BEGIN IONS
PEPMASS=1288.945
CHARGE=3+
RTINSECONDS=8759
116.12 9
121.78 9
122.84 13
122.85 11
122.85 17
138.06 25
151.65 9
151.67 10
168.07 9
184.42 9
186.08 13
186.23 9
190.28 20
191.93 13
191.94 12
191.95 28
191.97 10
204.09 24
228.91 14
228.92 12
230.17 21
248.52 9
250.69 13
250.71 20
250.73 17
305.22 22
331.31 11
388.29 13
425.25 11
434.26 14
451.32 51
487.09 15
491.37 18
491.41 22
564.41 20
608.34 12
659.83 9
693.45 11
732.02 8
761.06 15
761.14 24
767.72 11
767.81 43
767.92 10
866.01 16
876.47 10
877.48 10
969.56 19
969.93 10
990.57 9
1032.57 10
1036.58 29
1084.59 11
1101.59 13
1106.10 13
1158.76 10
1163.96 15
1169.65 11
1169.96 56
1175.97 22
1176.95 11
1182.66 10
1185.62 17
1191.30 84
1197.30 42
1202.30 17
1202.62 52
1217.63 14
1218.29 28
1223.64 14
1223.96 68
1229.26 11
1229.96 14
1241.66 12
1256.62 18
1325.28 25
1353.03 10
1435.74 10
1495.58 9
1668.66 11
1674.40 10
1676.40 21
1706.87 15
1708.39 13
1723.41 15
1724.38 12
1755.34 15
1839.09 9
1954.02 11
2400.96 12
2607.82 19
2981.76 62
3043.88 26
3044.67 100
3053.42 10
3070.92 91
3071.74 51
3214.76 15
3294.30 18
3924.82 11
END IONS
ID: [+304.2071]-ELEAERS[+79.9663]LM[+15.9949]S[+79.9663]S[+79.9663]PEDLTK[+304.2071]DFEELK[+304.2071] (confidence 0.90)
Elemental formula: C139[13C]21H264N31[15N]6O63P3S; Calculated monoisotopic mass: 3863.8052 Da; Cleavages seen: 10 of 22; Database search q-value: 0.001; Protein match: Microtubule-associated protein 1B (Map1b, P14873); Protein's organism: Mus musculus; Neutral mass: 3863.813 Da
Assignments: 305.22 [intact tag], 434.26 [b(1)], 451.32 [y(1)], 564.41 [y(2)], 693.45 [y(3)], 866.01 [y(9)++], 876.47 [b(5)], 969.56 [y(5)], 1032.57 [b(6)], 1036.58 [y(12)++], 1084.59 [y(6)], 1101.59 [b(7)-H3PO4]

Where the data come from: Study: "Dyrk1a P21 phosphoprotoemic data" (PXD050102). Sample species: Mus musculus. Sample details: material: whole brain; time: postnatal day 21; extract: phosphopeptide immunoaffinity enrichment. Proteolytic enzyme: trypsin. Instrument = Orbitrap Fusion; fragmentation = HCD.